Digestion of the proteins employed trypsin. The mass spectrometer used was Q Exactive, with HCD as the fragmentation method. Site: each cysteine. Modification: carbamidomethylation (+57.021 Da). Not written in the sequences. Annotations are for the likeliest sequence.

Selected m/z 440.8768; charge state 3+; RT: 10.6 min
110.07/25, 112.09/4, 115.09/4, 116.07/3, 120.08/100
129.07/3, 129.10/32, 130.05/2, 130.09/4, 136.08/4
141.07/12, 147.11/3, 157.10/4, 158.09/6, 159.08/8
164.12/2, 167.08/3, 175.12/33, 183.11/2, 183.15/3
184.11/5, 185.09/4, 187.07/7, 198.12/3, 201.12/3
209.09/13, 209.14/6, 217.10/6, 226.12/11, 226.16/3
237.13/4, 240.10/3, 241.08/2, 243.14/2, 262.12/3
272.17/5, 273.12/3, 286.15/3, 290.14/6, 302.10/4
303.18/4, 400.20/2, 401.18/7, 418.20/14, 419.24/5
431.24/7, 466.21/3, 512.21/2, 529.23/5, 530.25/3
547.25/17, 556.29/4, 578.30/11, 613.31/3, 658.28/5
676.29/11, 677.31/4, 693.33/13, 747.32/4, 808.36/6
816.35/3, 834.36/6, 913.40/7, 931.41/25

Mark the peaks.
immonium R-NH3 (112.09) | immonium F (120.08) | int. SA-H2O (141.07) | int. PS-CO (157.10) | y1-NH3 (158.09) | int. SA (159.08) | int. PS-H2O (167.08) | y1 (175.12) | int. PS (185.09) | int. KP (226.16) | int. NK (243.14) | b2 (262.12) | y2-NH3 (273.12) | y2 (290.14) | y3-H2O (400.20) | y3-NH3 (401.18) | y3 (418.20) | y8^2 (466.21) | y4-H2O (529.23) | y4 (547.25) | b5-H2O (556.29) | y5-H2O (658.28) | y5 (676.29) | y6 (747.32) | y7-H2O (816.35) | y7 (834.36) | y8-H2O (913.40) | y8 (931.41)

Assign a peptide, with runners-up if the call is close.
FNKPSAEEQDR
Estimated probability: 99%
Also possible: none close

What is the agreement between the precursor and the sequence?
The m/z calculates to 440.8775, so the error is -1.5 ppm.

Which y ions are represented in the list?
y1, y2, y3, y4, y5, y6, y7 and y8.